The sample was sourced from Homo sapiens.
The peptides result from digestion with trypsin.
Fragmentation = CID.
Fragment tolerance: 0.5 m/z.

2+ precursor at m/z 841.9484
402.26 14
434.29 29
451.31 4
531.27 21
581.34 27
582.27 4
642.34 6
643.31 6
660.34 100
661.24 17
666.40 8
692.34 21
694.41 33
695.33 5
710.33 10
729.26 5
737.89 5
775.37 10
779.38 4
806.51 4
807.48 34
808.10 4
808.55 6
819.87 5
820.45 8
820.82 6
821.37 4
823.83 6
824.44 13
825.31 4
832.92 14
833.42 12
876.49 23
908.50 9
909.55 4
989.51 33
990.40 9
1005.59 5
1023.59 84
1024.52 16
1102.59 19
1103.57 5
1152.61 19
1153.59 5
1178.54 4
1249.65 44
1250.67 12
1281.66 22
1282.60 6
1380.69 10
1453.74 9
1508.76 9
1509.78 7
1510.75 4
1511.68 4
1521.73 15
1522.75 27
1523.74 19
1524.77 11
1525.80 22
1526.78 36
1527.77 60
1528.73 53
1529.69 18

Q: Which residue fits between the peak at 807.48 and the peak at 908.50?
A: The spacing comes out at 101.02. That corresponds to threonine (T), residue mass 101.05.

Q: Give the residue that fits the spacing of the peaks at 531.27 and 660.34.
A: Here the gap is 129.07, a match for glutamate (E) with its residue mass of 129.04.

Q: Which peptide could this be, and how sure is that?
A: [+304.2071]-EFILTDEEVQR
Match confidence: firm
Other candidates: none found

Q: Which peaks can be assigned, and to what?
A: y3 (402.26), y4 (531.27), y5 (660.34), y6 (775.37), y7 (876.49), y8 (989.51), y9 (1102.59), y10 (1249.65), b1 (434.29), b2 (581.34), b3 (694.41), b4 (807.48), b5 (908.50), b6 (1023.59), b7 (1152.61), b8 (1281.66), b9 (1380.69), b10 (1508.76), y5-18 (642.34), b6-18 (1005.59), a3 (666.40), a4 (779.38), precursor-18(2+) (832.92), b2 13C (582.27), y5 13C (661.24), b3 13C (695.33), b5 13C (909.55), y8 13C (990.40), b6 13C (1024.52), y9 13C (1103.57), b7 13C (1153.59), y10 13C (1250.67), b8 13C (1282.60), b10 13C (1509.78)